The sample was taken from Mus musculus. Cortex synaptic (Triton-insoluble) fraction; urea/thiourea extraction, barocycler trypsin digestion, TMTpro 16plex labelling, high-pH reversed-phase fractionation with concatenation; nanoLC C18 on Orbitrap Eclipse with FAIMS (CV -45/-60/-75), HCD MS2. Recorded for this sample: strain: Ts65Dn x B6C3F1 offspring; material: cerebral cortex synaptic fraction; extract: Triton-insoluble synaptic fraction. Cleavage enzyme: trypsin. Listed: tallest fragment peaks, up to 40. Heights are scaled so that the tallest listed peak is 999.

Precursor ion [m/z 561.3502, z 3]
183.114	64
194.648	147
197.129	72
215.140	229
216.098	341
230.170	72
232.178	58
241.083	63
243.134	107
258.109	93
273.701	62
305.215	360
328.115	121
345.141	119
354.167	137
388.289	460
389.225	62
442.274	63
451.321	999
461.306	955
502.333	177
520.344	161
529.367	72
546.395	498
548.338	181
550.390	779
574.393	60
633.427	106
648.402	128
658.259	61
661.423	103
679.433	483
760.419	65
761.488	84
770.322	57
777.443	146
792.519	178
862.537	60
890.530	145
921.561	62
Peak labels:
- 215.140: int EL-CO
- 216.098: int SQ
- 243.134: int EL
- 258.109: int QE
- 273.701: b_2++
- 305.215: tag ion
- 345.141: int SQE
- 451.321: y_1
- 502.333: int K[TMTpro]S-H2O
- 520.344: int K[TMTpro]S
- 529.367: b_2-NH3
- 546.395: b_2
- 550.390: y_2
- 633.427: b_3
- 648.402: int K[TMTpro]SQ
- 661.423: y_3-H2O
- 679.433: y_3
- 761.488: b_4
- 777.443: int K[TMTpro]SQE
- 792.519: y_4
- 862.537: a_5
- 890.530: b_5
- 921.561: y_5
Interpretation: IK[TMTpro]SQELEVK[TMTpro], very high, 99%
Elemental formula: C63[13C]14H134N14[15N]4O22 | Theoretical neutral mass: 1681.0271 Da | Precursor error: +1.0 ppm | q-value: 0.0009 | Organism: Mus musculus | Stretches of unproven order: I1-K2